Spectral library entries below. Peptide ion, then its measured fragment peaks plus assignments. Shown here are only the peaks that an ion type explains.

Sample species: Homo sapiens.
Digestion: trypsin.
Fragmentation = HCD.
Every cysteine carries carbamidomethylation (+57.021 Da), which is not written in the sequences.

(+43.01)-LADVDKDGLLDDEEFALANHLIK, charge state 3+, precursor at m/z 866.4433
```text
102.055, 20 "imm E"
120.081, 100 "imm F"
129.102, 60 "a1"
130.086, 17 "y1-NH3"
147.113, 21 "y1"
157.097, 79 "b1"
185.128, 18 "internal-AL"
228.134, 41 "b2"
259.092, 11 "internal-EE"
260.197, 21 "y2"
343.161, 43 "b3"
373.281, 13 "y3"
442.229, 17 "b4"
513.808, 27 "y9²⁺"
624.383, 25 "y5"
695.417, 65 "y6"
808.503, 65 "y7"
879.540, 63 "y8"
970.482, 26 "b9"
1026.610, 65 "y9"
1078.544, 22 "y19²⁺"
1083.566, 15 "b10"
```
Estimated probability: 0.99

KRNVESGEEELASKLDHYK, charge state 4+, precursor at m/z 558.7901
```text
187.071, 11 "internal-GE"
216.134, 14 "internal-SK"
259.092, 16 "internal-EE"
305.668, 28 "b5-NH3²⁺"
310.176, 36 "y2"
314.182, 33 "b5²⁺"
357.698, 12 "b6²⁺"
382.219, 11 "b3-NH3"
436.733, 13 "y7-H2O²⁺"
445.739, 17 "y7²⁺"
447.234, 41 "y3"
450.729, 25 "b8²⁺"
481.257, 19 "y8²⁺"
481.288, 15 "b4-NH3"
498.314, 11 "b4"
515.250, 46 "b9²⁺"
537.800, 27 "y9²⁺"
554.283, 58 "precursor-H2O⁴⁺"
554.532, 86 "precursor-NH3⁴⁺"
554.783, 70 "precursor-NH3⁴⁺ 13C"
562.259, 25 "y4"
570.766, 15 "b10-H2O²⁺"
571.262, 17 "b10-NH3²⁺"
579.772, 100 "b10²⁺"
595.970, 12 "b16³⁺"
602.321, 20 "y10²⁺"
610.328, 13 "b5-NH3"
627.355, 29 "b5"
636.314, 39 "b11²⁺"
641.656, 14 "b17³⁺"
657.835, 24 "y11-H2O²⁺"
666.842, 33 "y11²⁺"
671.832, 25 "b12²⁺"
675.345, 48 "y5"
702.015, 18 "y18³⁺"
731.363, 21 "y12²⁺"
759.874, 43 "y13²⁺"
794.385, 16 "y14-H2O²⁺"
803.385, 68 "y14²⁺"
890.472, 54 "y7"
900.450, 12 "b8"
961.508, 37 "y8"
1074.594, 12 "y9"
```
Estimated probability: 0.99